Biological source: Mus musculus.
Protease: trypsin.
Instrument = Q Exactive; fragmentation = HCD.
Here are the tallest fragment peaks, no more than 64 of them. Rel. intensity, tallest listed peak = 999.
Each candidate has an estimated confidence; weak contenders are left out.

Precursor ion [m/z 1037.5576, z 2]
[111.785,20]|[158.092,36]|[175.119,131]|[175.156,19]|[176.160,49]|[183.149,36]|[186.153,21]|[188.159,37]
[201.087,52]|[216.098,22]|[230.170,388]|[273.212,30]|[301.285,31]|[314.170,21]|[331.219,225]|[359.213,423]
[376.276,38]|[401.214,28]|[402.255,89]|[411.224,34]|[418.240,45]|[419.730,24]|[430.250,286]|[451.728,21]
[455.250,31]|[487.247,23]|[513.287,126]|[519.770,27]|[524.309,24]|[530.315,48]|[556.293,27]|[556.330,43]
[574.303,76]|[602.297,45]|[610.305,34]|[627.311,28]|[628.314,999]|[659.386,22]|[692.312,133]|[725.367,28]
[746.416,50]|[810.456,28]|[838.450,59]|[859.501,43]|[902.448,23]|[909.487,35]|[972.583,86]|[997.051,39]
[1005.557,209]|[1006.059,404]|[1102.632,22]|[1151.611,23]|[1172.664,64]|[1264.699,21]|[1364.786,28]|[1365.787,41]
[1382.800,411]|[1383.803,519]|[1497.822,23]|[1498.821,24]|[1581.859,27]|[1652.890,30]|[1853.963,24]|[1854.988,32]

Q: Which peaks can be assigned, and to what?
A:
175.119,y1
418.240,y4
659.386,y6
746.416,y7
859.501,y8
972.583,y9
1172.664,y11
1382.800,y13
1497.822,y14
359.213,b1
430.250,b2
692.312,b4
902.448,b6
158.092,y1-NH3
401.214,y4-NH3
1364.786,y13-H2O
513.287,b3-CH4SO
628.314,b4-CH4SO
725.367,b5-CH4SO
838.450,b6-CH4SO
909.487,b7-CH4SO
1151.611,b9-CH4SO
1264.699,b10-CH4SO
331.219,a1
402.255,a2
1005.557,precursor-CH4SO(2+)
314.170,int(IAE)
411.224,int(PIAE)
524.309,int(PIAEL)
230.170,intact tag
1006.059,precursor-CH4SO(2+) iso1
1365.787,y13-H2O iso1
1383.803,y13 iso1
1498.821,y14 iso1

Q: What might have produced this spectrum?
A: {"[TMT6plex]-EAM[Oxidation]DPIAELLSQLSGVR": "99%"}

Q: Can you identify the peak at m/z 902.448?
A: mz=902.448; ion=b6; description=the first 6 residues (EAMDPI), charge 1+